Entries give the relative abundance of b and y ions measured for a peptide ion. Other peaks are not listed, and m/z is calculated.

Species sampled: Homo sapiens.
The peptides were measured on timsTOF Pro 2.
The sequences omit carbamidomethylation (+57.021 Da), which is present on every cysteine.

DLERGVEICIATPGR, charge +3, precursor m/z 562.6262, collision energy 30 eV
{329.1932, 21} y3
{387.7000, 43} y7²⁺
{400.2009, 11} b7²⁺
{430.2408, 80} y4
{501.2780, 100} y5
{514.2620, 35} b4
{571.2834, 64} b5
{614.3621, 61} y6
{670.3519, 20} b6
{679.3427, 11} b12²⁺
{729.3801, 43} y13²⁺
{756.3798, 49} b14²⁺
{774.3927, 43} y7
{799.3945, 51} b7
{887.4767, 39} y8
{912.4785, 52} b8
{1072.5092, 11} b9

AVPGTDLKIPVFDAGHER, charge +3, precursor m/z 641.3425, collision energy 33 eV
{268.1656, 40} b3
{416.1908, 66} y7²⁺
{498.2419, 82} y4
{514.2514, 74} y9²⁺
{569.2791, 50} y5
{570.7935, 81} y10²⁺
{634.8409, 74} y11²⁺
{684.3060, 47} y6
{748.8964, 56} y13²⁺
{827.9310, 15} y15²⁺
{831.3744, 57} y7
{876.4574, 62} y16²⁺
{930.4428, 34} y8
{1027.4956, 100} y9
{1140.5796, 57} y10

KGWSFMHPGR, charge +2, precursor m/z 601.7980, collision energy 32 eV
{329.1932, 90} y3
{466.2521, 86} y4
{597.2926, 20} y5
{744.3610, 88} y6
{831.3930, 44} y7
{874.4028, 100} b7
{1017.4724, 20} y8
{1074.4938, 22} y9

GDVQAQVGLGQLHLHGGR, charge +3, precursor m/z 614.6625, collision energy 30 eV
{272.1241, 40} b3
{289.1619, 100} y3
{395.2275, 36} y7²⁺
{400.1827, 24} b4
{426.2208, 54} y4
{487.7676, 54} y9²⁺
{539.3049, 36} y5
{544.3096, 23} y10²⁺
{572.8203, 51} y11²⁺
{599.2784, 13} b6
{622.3546, 26} y12²⁺
{676.3638, 56} y6
{686.3839, 54} y13²⁺
{698.3468, 48} b7
{721.9024, 33} y14²⁺
{789.4478, 12} y7
{917.5064, 47} y8
{974.5279, 26} y9
{1087.6119, 12} y10
{1144.6334, 33} y11
{1243.7018, 26} y12

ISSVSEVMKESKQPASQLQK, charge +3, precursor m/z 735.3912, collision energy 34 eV
{275.1714, 40} y2
{288.1554, 18} b3
{386.2216, 60} y7²⁺
{388.2554, 9} y3
{450.2509, 27} y8²⁺
{514.2984, 37} y9²⁺
{516.3140, 9} y4
{545.7761, 18} b10²⁺
{557.8144, 45} y10²⁺
{589.2921, 31} b11²⁺
{603.3461, 8} y5
{653.3396, 30} b12²⁺
{674.3832, 44} y6
{686.3832, 71} y12²⁺
{717.3688, 35} b13²⁺
{751.9034, 31} y13²⁺
{765.8953, 17} b14²⁺
{771.4359, 69} y7
{801.4138, 35} b15²⁺
{801.4376, 52} y14²⁺
{865.9589, 50} y15²⁺
{899.4945, 17} y8
{909.4749, 30} y16²⁺
{961.5023, 9} b9
{965.5012, 19} b18²⁺
{1002.5251, 100} y18²⁺
{1029.5304, 22} b19²⁺
{1046.0411, 57} y19²⁺
{1090.5449, 35} b10
{1114.6215, 8} y10
{1305.6719, 21} b12
{1433.7305, 44} b13
{1601.8203, 8} b15

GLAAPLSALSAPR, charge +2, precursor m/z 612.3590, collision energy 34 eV
{175.1190, 100} y1
{272.1717, 98} y2
{410.2398, 35} b5
{523.3239, 76} b6
{911.5309, 33} y9
{952.5462, 95} b11

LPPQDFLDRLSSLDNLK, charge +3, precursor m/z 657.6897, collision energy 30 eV
{211.1441, 92} b2
{374.2398, 45} y3
{602.3508, 27} y5
{685.3591, 49} b12²⁺
{710.8934, 22} y12²⁺
{768.4069, 20} y13²⁺
{799.4147, 75} b14²⁺
{880.9625, 100} y15²⁺
{1273.7111, 49} y11

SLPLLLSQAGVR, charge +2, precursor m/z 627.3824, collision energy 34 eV
{298.1761, 57} b3
{331.2088, 9} y3
{402.2459, 22} y4
{411.2602, 10} b4
{524.3442, 26} b5
{530.3045, 41} y5
{617.3365, 58} y6
{730.4206, 67} y7
{843.5047, 100} y8
{956.5887, 26} y9
{1053.6415, 9} y10

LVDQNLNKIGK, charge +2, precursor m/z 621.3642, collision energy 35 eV
{317.2183, 58} y3
{328.1867, 24} b3
{445.3133, 100} y4
{559.3562, 10} y5
{570.2882, 12} b5
{672.4403, 36} y6
{786.4832, 25} y7
{925.5101, 25} b8
{1029.5687, 27} y9
{1128.6372, 11} y10

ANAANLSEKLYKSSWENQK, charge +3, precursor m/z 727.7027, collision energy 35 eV
{257.1244, 28} b3
{328.1616, 100} b4
{450.2327, 56} b9²⁺
{642.3206, 67} b7
{705.8724, 78} y11²⁺
{771.3632, 59} b8
{927.4733, 80} y15²⁺
{962.9918, 44} y16²⁺

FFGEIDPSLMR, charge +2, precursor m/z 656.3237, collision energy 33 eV
{295.1441, 27} b2
{352.1656, 36} b3
{419.2435, 59} y3
{481.2082, 50} b4
{603.3283, 100} y5
{709.3192, 38} b6
{718.3552, 52} y6
{831.4393, 65} y7
{960.4819, 8} y8
{1017.5034, 39} y9
{1164.5718, 8} y10

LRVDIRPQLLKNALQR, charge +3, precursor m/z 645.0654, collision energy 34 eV
{270.1924, 25} b2
{303.1775, 10} y2
{484.2878, 47} b4
{489.7958, 11} b8²⁺
{590.8617, 100} y10²⁺
{597.3719, 24} b5
{601.3416, 10} y5
{602.8799, 11} b10²⁺
{668.9122, 25} y11²⁺
{725.4543, 67} y12²⁺
{729.4366, 28} y6
{759.4673, 11} b13²⁺
{816.0094, 59} b14²⁺
{955.6047, 10} y8